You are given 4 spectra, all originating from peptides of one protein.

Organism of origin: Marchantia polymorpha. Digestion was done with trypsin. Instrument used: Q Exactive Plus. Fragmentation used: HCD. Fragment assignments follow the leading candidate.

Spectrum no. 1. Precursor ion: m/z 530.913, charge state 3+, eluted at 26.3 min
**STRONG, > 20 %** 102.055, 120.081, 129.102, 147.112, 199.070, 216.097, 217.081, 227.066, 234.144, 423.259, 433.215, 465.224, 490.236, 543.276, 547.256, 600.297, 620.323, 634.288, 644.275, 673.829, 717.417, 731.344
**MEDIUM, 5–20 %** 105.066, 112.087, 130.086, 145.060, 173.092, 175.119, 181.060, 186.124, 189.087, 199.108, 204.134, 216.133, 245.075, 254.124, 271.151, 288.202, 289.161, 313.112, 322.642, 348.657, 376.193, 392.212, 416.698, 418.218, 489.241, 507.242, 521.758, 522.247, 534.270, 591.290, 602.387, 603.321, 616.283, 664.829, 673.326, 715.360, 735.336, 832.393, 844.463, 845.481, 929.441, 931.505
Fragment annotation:
immonium F: 120.08
y14 2+: 673.83
y13 2+: 600.30
y8: 634.29
y7: 547.26
b5-H2O: 644.28
y6: 490.24
y11 2+: 465.22
y12 2+: 543.28
y15 2+: 731.34
y5: 433.22
a2: 217.08
a1: 102.06
b2-H2O: 227.07
b5-H2O 2+: 322.64
y3: 289.16
b2: 245.08
y13-H2O 2+: 591.29
y11: 929.44
y9: 735.34
TS internal: 189.09
y10: 832.39
y1: 175.12
y10 2+: 416.70
immonium R-NH3: 112.09
y4: 376.19
FNR internal: 418.22
y14-H2O 2+: 664.83
y3-H2O: 271.15
y8-H2O: 616.28
y12-H2O 2+: 534.27
SG internal: 145.06
PT internal: 199.11
Top candidate: EDFNRPPTSGGGSGGR (very strong, 99%)

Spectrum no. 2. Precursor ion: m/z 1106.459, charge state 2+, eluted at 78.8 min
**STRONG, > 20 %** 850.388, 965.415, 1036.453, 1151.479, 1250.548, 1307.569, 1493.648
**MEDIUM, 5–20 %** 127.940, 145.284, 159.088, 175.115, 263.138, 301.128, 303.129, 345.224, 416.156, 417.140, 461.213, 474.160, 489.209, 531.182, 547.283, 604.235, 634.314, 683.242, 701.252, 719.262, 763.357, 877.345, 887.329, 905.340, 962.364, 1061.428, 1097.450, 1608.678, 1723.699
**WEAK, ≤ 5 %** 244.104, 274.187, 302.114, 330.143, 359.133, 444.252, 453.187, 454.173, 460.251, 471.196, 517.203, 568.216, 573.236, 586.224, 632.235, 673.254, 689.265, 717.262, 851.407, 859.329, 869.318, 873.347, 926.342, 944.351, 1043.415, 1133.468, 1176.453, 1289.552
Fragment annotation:
y13: 1307.57
y11: 1151.48
y14: 1493.65
y8: 850.39
y10: 1036.45
y12: 1250.55
y9: 965.42
y6: 634.31
y16: 1723.70
y3: 345.22
y15: 1608.68
a5: 461.21
b7: 719.26
b6: 604.24
b8: 905.34
GGWD internal: 416.16
b7-H2O: 701.25
b5: 489.21
prec-H2O 2+: 1097.45
b4: 303.13
y5: 547.28
a8: 877.35
y7: 763.36
WDD internal: 417.14
b8-H2O: 887.33
GWDD internal: 474.16
GGW internal: 301.13
b9: 962.36
b10: 1061.43
b6-H2O: 586.22
y2: 274.19
WD internal: 302.11
y4: 460.25
b10-H2O: 1043.42
b9-H2O: 944.35
b5-H2O: 471.20
y13-H2O: 1289.55
GWD internal: 359.13
y11-H2O: 1133.47
b11: 1176.45
Top candidate: STGGWDDWGVDADSESSDAVR (very strong, 99%)

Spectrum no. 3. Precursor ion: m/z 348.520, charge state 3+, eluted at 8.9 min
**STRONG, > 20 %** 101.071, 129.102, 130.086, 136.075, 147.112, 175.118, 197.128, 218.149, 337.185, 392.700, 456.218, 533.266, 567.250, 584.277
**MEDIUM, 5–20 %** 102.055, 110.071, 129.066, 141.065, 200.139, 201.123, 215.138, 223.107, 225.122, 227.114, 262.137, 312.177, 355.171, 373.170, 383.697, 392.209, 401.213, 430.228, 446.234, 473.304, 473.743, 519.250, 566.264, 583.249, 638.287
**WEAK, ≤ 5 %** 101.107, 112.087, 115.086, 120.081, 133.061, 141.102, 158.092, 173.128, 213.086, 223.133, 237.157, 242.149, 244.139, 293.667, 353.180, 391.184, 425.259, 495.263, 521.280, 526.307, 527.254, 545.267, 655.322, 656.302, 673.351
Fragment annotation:
y2: 218.15
y1-H2O: 129.10
y1: 147.11
SRPD internal: 456.22
y1-NH3: 130.09
y7-NH3 2+: 392.70
immonium Q: 101.07
y6 2+: 337.19
b2-H2O: 225.12
a2: 215.14
y7 2+: 401.21
a1: 102.06
y2-H2O: 200.14
y7-H2O 2+: 392.21
y4: 430.23
y2-NH3: 201.12
b3-H2O: 353.18
immonium R-NH3: 112.09
y5 2+: 293.67
immonium K: 101.11
Top candidate: ELQSRPDAK (very strong, 99%)

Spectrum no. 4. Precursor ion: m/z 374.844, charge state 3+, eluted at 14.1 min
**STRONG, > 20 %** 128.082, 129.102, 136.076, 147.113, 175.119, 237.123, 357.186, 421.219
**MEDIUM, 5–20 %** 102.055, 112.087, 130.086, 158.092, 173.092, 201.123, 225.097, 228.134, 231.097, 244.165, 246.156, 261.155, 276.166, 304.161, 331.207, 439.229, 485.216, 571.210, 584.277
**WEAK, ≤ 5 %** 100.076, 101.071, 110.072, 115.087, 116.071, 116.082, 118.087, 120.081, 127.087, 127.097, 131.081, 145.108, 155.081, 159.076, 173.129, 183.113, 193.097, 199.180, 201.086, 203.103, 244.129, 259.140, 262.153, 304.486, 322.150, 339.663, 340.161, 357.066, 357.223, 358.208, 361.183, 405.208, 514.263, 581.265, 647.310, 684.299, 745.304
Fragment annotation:
y1: 175.12
immonium Y: 136.08
y3-H2O: 421.22
y3: 439.23
y2: 276.17
b2: 225.10
y1-NH3: 158.09
b6: 571.21
immonium R-NH3: 112.09
immonium H: 110.07
y2-NH3: 259.14
b7: 684.30
Top candidate: SHSSGDIYTR (very strong, 98%)

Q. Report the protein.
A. Arf-GAP domain-containing protein (AXG93_411s1150, A0A176VFM5).

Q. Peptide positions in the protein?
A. ELQSRPDAK (12-20), EDFNRPPTSGGGSGGR (131-146), STGGWDDWGVDADSESSDAVR (166-186), SHSSGDIYTR (205-214).

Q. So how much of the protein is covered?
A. Coverage 11% (56/522 residues).